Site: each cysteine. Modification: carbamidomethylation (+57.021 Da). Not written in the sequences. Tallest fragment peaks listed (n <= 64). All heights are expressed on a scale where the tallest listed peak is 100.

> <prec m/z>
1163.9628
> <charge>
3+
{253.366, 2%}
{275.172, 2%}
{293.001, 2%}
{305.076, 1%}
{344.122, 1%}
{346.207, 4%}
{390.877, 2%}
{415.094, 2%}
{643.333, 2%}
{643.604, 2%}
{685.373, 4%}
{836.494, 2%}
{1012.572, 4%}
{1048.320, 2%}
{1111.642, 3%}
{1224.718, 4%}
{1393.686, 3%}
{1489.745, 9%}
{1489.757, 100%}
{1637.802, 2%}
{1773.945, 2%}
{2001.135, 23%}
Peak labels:
mz,ion
1489.757,y(15)
2001.135,b(18)
346.207,y(4)
685.373,b(6)
1012.572,b(9)
1224.718,b(11)
1111.642,b(10)
275.172,y(3)
1773.945,b(16)
Proposed peptide: VITEELAKQVLTEYGVKVPPYALVTSEADAAGK
Chance of being right: 90%
Modified residues: none
Molecular formula: C158H257N37O51
Monoisotopic mass: 3488.8654 Da
Error: +0.3 ppm
Matched intensity: 82%
Backbone bonds with an ion: 8 of 32
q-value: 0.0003
Taxon: Nitrososphaera viennensis
Order taken from the database: V1-L6, A7-Q9, T12-V16, K17-V18, P19-D29, A31-K33

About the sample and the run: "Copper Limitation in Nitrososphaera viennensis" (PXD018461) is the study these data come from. This sample is of Nitrososphaera viennensis EN76 origin. Sample conditions: strain: EN76; material: cells; treatment: copper limitation (TETA chelator); time: 13 days; extract: TRIzol protein extract. Protease for the digest: trypsin. The peptides were measured on Q Exactive Plus. Where isotope peaks gave a fragment's charge, it was converted to its singly charged m/z.